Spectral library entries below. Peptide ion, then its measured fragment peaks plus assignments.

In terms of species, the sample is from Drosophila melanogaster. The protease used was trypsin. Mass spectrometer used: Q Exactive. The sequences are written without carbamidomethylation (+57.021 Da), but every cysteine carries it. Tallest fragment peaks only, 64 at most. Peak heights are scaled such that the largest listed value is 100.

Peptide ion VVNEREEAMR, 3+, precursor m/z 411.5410
86.096 / 2
87.044 / 1
88.040 / 2
89.060 / 9
93.069 / 2
102.055 / 1 = imm. E
102.067 / 1
104.053 / 3 = imm. M
110.072 / 3
112.087 / 3 = imm. R-NH3
115.086 / 1
116.070 / 1
121.065 / 12
129.103 / 3
133.086 / 9
147.080 / 2
158.092 / 4 = y1-NH3
165.091 / 5
171.149 / 34 = a2
175.119 / 13 = y1
177.112 / 2
199.144 / 6 = b2
204.949 / 2
216.097 / 1
233.189 / 1
280.926 / 4
289.132 / 2 = y2-NH3
294.885 / 3
298.936 / 4
306.159 / 2 = y2
317.887 / 2
318.885 / 1
340.272 / 2
358.283 / 22
377.197 / 6 = y3
378.730 / 4
380.879 / 2
387.683 / 1 = y6-NH3++
388.871 / 2
396.195 / 6 = y6++
396.910 / 4
399.895 / 1
460.717 / 6 = y7++
500.224 / 2
500.716 / 3
506.242 / 3 = y4
509.225 / 12 = y8-NH3++
517.738 / 100 = y8++
523.224 / 4
558.264 / 1 = y9-H2O++
558.760 / 3 = y9-NH3++
567.273 / 70 = y9++
635.284 / 5 = y5
658.281 / 3
729.317 / 3
757.350 / 2
774.359 / 2 = y6-NH3
828.386 / 1
832.359 / 1
860.355 / 3
878.370 / 1
903.402 / 2 = y7-NH3
913.382 / 2
959.424 / 2
Match probability: 99%

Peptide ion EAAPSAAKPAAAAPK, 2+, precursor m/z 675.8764
110.072 / 2
116.071 / 2
120.081 / 3
129.102 / 36 = y1-H2O
133.086 / 11
136.076 / 2
141.102 / 3
147.113 / 14 = y1
155.081 / 3
173.092 / 11 = a2
175.120 / 9
183.076 / 3 = b2-H2O
185.092 / 6 = internal-PS
191.103 / 4
200.140 / 6 = internal-AK
201.086 / 20 = b2
216.134 / 3
226.119 / 7
226.155 / 10 = y2-H2O
233.190 / 4
238.118 / 3 = internal-APS-H2O
244.166 / 59 = y2
254.113 / 3 = b3-H2O
256.130 / 8 = internal-APS
272.124 / 3 = b3
277.217 / 10
299.172 / 3
311.172 / 3 = internal-PAAA
315.204 / 8 = y3
327.167 / 13 = internal-AAPS
376.163 / 3
382.207 / 7 = internal-PAAAA
448.270 / 3 = y10++
448.733 / 6
455.262 / 8 = internal-PSAAK
491.784 / 4 = y11++
510.304 / 10
522.724 / 3
527.246 / 3 = b6
531.310 / 3 = y12-H2O++
540.314 / 100 = y12++
568.286 / 3
575.833 / 27 = y13++
581.337 / 6
611.353 / 4 = y14++
612.418 / 3
625.368 / 36 = y7
625.783 / 3
654.296 / 4
666.866 / 14 = prec-H2O++
753.461 / 13 = y8
765.420 / 3
797.391 / 3
824.501 / 15 = y9
825.494 / 2
836.463 / 21
895.540 / 11 = y10
914.467 / 4
977.582 / 3
982.556 / 11 = y11
985.506 / 2
1079.617 / 29 = y12
1107.565 / 10 = b13
1135.554 / 7
Match probability: 99%

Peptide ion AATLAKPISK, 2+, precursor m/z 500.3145
70.066 / 38 = imm. P
72.082 / 14
74.061 / 25 = imm. T
84.045 / 13
84.081 / 60 = imm. K-NH3
86.097 / 54 = imm. L/I
89.060 / 24
101.071 / 9
101.108 / 6 = imm. K
102.055 / 7
105.066 / 10
110.072 / 21
115.087 / 50 = a2
120.081 / 7
129.103 / 88 = y1-H2O
130.087 / 24 = y1-NH3
133.086 / 21
136.076 / 45
143.082 / 50 = b2
147.113 / 42 = y1
166.114 / 9
173.092 / 6 = internal-AT
175.119 / 18
177.113 / 6
187.144 / 46 = internal-TL-CO
197.129 / 6 = internal-TL-H2O
198.125 / 7
199.108 / 15
200.140 / 12 = internal-AK
215.139 / 20 = internal-TL
216.134 / 14 = a3
226.119 / 28 = b3-H2O
234.145 / 36 = y2
244.130 / 50 = b3
248.161 / 8
268.166 / 6 = internal-ATL-H2O
279.098 / 5
286.177 / 5 = internal-ATL
297.161 / 6
310.176 / 6
311.209 / 11
329.218 / 6 = y3-H2O
331.221 / 5
339.203 / 15 = b4-H2O
357.214 / 13 = b4
361.683 / 19
378.753 / 23 = y7++
410.239 / 6 = b5-H2O
420.272 / 18 = y8-H2O++
426.274 / 9 = y4-H2O
428.251 / 7 = b5
429.277 / 71 = y8++
444.283 / 80 = y4
455.792 / 10 = y9-H2O++
464.795 / 27 = y9++
491.308 / 23 = prec-H2O++
554.366 / 6 = y5-H2O
572.375 / 27 = y5
625.400 / 7 = y6-H2O
643.415 / 100 = y6
743.369 / 8
752.440 / 6
756.498 / 40 = y7
857.547 / 30 = y8
Match probability: 99%